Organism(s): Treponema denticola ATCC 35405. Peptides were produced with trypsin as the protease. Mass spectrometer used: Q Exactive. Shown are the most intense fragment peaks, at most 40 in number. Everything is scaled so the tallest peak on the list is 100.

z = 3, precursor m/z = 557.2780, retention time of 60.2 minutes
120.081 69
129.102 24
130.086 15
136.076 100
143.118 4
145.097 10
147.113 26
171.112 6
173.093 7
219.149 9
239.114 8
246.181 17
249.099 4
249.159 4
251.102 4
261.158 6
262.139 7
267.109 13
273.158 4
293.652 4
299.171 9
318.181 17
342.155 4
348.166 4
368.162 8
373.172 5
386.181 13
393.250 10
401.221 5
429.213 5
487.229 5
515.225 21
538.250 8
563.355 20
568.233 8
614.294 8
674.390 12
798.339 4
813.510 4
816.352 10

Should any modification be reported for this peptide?
No.

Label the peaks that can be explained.
immonium F: 120.081
y1-H2O: 129.102
y1-NH3: 130.086
immonium Y: 136.076
internal GL-CO: 143.118
y1: 147.113
internal GL: 171.112
internal TH: 239.114
y2: 246.181
internal HE-H2O: 249.099
internal LF: 261.158
internal HE: 267.109
internal QGL: 299.171
internal GLF: 318.181
b3: 386.181
y3: 393.250
a4: 487.229
b4: 515.225
y5: 563.355
b5: 614.294
y6-NH3: 674.390
b7-H2O: 798.339
b7: 816.352

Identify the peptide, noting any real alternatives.
* FTHEVSDYQGLFVK (prob. 99%)

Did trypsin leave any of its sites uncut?
Missed cleavages: none.

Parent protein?
Isoleucine--tRNA ligase (ileS, Q73JB2), residues 384 to 397.

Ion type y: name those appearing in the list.
y1, y2, y3 and y5.